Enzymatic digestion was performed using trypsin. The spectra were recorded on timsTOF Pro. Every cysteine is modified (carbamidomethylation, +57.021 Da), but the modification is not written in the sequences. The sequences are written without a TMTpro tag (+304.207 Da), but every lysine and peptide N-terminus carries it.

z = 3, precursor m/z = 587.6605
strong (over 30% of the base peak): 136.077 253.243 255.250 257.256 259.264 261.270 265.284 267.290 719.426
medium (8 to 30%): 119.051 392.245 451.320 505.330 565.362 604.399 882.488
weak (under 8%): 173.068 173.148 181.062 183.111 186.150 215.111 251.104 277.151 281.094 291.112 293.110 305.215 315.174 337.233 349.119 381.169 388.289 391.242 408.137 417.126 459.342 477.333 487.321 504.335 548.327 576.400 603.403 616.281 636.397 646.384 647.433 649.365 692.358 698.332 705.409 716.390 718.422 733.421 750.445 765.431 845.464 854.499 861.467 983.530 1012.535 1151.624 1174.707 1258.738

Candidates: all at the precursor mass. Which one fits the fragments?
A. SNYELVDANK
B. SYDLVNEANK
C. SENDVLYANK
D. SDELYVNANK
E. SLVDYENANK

SLVDYENANK (E). The b and y ion matches total 4 for A, 6 for B, 4 for C, 5 for D and 9 for E.

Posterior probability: 99%
Annotation:
| m/z | ion |
|---|---|
| 136.08 | Y immonium |
| 305.22 | cleaved tag |
| 392.25 | b1+ |
| 408.14 | int DYE |
| 451.32 | y1+ |
| 477.33 | a2+ |
| 487.32 | b2-H2O+ |
| 505.33 | b2+ |
| 565.36 | y2+ |
| 576.40 | a3+ |
| 604.40 | b3+ |
| 636.40 | y3+ |
| 719.43 | b4+ |
| 733.42 | y4-NH3+ |
| 750.45 | y4+ |
| 854.50 | a5+ |
| 861.47 | y5-H2O+ |
| 882.49 | b5+ |